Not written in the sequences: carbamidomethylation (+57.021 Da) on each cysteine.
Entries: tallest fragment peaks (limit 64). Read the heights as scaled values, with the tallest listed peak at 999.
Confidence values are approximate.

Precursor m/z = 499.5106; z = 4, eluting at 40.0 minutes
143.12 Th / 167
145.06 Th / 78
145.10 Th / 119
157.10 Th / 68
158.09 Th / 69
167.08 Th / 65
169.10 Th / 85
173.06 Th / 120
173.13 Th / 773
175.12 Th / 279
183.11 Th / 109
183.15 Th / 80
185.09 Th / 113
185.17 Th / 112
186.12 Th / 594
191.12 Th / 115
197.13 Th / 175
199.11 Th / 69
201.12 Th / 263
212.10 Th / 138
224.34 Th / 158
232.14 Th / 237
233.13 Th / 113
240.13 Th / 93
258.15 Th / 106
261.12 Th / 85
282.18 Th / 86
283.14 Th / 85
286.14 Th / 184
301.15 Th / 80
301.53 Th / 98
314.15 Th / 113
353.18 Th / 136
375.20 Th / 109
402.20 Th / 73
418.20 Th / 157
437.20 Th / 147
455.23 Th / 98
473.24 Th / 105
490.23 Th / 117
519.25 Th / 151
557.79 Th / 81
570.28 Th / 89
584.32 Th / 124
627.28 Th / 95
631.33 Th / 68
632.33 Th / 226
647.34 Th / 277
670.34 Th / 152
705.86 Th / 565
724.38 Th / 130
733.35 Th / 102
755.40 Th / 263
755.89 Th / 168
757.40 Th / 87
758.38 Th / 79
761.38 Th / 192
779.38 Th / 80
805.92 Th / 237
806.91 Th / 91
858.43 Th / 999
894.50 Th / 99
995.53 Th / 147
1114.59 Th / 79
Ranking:
1. DGLVTVAGDRHLELTGEGR, 90%
Mods: none
Calculated mass: 1994.0181 Da
Precursor mass error: -2.4 ppm
Explained intensity: 30%
Cleavages seen: 13 of 18
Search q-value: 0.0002
Stretches of unproven order: D1-G2, G8-D9, R10-L12, G16-E17
Explained peaks:
145.06 a2
158.09 y1-NH3
173.06 b2
175.12 y1
232.14 y2
258.15 a3
286.14 b3
418.20 y4
519.25 y5
584.32 y10(2+)
632.33 y6
670.34 y12(2+)
705.86 y13(2+)
755.40 y14(2+)
761.38 y7
805.92 y15(2+)

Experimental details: The biological source of the sample is Streptomyces peucetius subsp. caesius. Digest: trypsin. MS instrument: Q Exactive HF | fragmentation: HCD.